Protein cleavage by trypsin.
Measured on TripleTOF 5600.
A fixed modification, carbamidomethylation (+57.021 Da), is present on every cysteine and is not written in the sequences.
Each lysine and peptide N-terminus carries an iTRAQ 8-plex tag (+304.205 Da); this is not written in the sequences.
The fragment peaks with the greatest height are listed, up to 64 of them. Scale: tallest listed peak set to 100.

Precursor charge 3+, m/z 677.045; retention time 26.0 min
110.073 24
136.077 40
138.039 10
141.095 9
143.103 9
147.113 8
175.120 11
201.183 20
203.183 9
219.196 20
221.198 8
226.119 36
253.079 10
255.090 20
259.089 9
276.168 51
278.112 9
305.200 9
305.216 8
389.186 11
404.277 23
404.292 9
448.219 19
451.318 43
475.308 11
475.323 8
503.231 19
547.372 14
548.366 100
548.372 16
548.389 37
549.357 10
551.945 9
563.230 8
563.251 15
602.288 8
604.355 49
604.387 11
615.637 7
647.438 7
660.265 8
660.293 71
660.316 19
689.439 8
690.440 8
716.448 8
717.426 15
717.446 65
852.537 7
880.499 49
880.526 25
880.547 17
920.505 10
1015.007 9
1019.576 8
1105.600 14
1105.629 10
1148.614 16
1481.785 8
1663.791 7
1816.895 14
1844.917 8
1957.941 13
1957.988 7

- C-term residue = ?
  Lysine, written K.

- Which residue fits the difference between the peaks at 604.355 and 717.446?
  Difference 113.091, in line with leucine or isoleucine (L/I) (residue mass 113.084).

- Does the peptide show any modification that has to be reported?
  No, nothing to report.

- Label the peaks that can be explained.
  {"y1+ +K": 451.318, "y2+ +P": 548.372, "y3+ +V": 647.438, "b1+ +V": 404.277, "b2+ +A": 475.323, "b3+ +E": 604.355, "b4+ +L": 717.446, "b5+ +Y": 880.499, "b7+ +PQ": 1105.629, "b10+ +YNV": 1481.785, "int(PQYNV)": 602.288, "immonium Y": 136.077}

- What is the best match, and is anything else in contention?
  VAELYPQYNVPK
Probability correct: 99%
Lower-ranked matches: nothing close

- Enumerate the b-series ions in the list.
  b1, b2, b3, b4, b5, b7 and b10.

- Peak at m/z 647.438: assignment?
  The ion at m/z 647.438 is y3+, corresponding to the last 3 residues (VPK), charge 1+.

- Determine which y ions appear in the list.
  y1, y2 and y3.